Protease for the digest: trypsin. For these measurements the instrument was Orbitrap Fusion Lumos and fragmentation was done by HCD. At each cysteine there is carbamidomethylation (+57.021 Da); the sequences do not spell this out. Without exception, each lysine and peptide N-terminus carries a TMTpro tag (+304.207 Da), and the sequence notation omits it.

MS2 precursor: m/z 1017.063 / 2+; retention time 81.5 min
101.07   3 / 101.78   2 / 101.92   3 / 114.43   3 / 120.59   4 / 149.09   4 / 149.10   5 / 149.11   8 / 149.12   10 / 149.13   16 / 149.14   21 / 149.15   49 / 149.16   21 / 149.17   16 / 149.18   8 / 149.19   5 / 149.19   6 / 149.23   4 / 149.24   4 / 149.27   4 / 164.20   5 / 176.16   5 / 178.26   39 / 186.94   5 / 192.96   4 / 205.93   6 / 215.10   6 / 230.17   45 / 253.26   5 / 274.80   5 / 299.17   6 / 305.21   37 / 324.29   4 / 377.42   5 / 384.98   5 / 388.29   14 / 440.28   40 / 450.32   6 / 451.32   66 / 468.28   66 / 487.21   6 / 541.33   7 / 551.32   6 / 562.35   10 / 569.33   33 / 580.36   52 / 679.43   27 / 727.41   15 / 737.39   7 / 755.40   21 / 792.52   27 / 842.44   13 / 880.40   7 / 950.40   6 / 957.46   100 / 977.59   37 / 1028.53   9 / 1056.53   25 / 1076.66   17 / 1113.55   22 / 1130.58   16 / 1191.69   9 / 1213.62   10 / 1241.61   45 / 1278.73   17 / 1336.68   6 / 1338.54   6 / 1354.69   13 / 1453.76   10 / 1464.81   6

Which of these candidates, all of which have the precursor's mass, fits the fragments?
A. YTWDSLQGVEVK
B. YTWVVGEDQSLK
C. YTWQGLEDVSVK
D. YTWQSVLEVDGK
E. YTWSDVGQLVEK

E

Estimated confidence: 99%
Annotated peaks: 101.07 = immonium Q, 215.10 = DV internal, 299.17 = GQL internal, 305.21 = whole tag, 440.28 = a1, 451.32 = y1, 468.28 = b1, 541.33 = a2, 551.32 = b2-18, 562.35 = y2-18, 569.33 = b2, 580.36 = y2, 679.43 = y3, 727.41 = a3, 737.39 = b3-18, 755.40 = b3, 792.52 = y4, 842.44 = b4, 957.46 = b5, 977.59 = y6, 1028.53 = a6, 1056.53 = b6, 1076.66 = y7, 1113.55 = b7, 1191.69 = y8, 1213.62 = a8, 1241.61 = b8, 1278.73 = y9, 1336.68 = b9-18, 1354.69 = b9, 1453.76 = b10, 1464.81 = y10